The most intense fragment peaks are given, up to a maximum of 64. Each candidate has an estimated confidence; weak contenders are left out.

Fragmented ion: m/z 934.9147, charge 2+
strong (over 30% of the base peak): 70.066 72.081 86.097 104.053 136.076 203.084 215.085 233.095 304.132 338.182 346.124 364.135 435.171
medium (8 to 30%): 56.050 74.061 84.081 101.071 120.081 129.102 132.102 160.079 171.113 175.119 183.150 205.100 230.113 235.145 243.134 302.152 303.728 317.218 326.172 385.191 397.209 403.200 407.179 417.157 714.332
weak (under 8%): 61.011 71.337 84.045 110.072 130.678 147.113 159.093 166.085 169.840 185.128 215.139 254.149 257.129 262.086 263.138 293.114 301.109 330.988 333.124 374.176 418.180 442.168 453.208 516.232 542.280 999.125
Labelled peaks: 72.08 [immonium V], 74.06 [immonium T], 84.05 [immonium E-H2O], 86.10 [immonium L/I], 104.05 [immonium M], 120.08 [immonium F], 136.08 [immonium Y], 171.11 [AV internal], 175.12 [y1], 203.08 [MA internal], 205.10 [a2], 215.09 [b2-H2O], 215.14 [IT internal], 233.10 [b2], 235.15 [VY-CO internal], 263.14 [VY internal], 293.11 [YE internal], 302.15 [MAV internal], 304.13 [TMA internal], 338.18 [y2], 346.12 [b3-H2O], 364.14 [b3], 403.20 [TMAV internal], 407.18 [a4], 417.16 [b4-H2O], 435.17 [b4], 453.21 [y3], 516.23 [b5-H2O]
Top hit: MTMAVYEDFNITDYR 0.90
Modified residues: none; Molecular formula: C82H121N19O27S2; Error: +1.5 ppm; Explained intensity: 70%; Bond coverage: 6 of 14; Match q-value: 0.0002; Protein: Threonine--tRNA ligase (thrS, A0A3F3GWV5); Organism: Fructobacillus tropaeoli; Measured neutral mass: 1867.815 Da

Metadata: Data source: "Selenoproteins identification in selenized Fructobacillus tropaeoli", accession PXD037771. The sample was prepared from Fructobacillus tropaeoli. Proteins were cut into peptides with trypsin. Fragmentation by HCD; spectra measured on Q Exactive HF.